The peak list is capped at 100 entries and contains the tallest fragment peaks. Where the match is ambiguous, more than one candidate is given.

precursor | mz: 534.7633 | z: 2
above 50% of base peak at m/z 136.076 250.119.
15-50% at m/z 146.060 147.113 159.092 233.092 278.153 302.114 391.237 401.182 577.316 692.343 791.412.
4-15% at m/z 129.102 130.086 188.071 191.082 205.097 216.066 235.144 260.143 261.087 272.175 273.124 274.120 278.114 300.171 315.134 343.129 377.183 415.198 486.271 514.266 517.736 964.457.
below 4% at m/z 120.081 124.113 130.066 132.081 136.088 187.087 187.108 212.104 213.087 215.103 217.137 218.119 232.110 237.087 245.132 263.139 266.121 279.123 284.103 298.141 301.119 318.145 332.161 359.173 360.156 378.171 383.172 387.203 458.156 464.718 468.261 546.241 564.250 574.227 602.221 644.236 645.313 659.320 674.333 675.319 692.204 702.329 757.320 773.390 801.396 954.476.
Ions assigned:
mz,ion
147.11,y1
278.15,y2
391.24,y3
577.32,y4
692.34,y5
791.41,y6
954.48,y7
278.11,b2
377.18,b3
129.10,y1-H2O
130.09,y1-NH3
260.14,y2-H2O
674.33,y5-H2O
675.32,y5-NH3
387.20,y6-H2O++
261.09,b2-NH3
359.17,b3-H2O
360.16,b3-NH3
250.12,a2
187.11,int. VD-CO
215.10,int. VD
217.14,int. IM-CO
235.14,int. YV-CO
245.13,int. IM
263.14,int. YV
272.18,int. WI-CO
274.12,int. DW-CO
300.17,int. WI
302.11,int. DW
401.18,int. VDW
415.20,int. DWI
514.27,int. VDWI
546.24,int. DWIM
136.08,immonium Y
159.09,immonium W
Putative IDs:
1. NYVDWIMK (99%)
Mods: none
Share of listed intensity explained: 76%
Bonds covered: 7 of 7
From protein: Complement C1s subcomponent (C1S, P09871)
Neutral mass: 1067.512 Da
Order not shown by the fragments: none

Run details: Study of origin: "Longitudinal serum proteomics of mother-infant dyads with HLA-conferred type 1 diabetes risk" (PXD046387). Sampled organism(s): Homo sapiens. The sample: material: serum; clinical group: HLA-conferred type 1 diabetes risk; time: time of delivery. Proteins were subjected to digestion with trypsin. Recorded with HCD fragmentation (instrument: Q Exactive HF).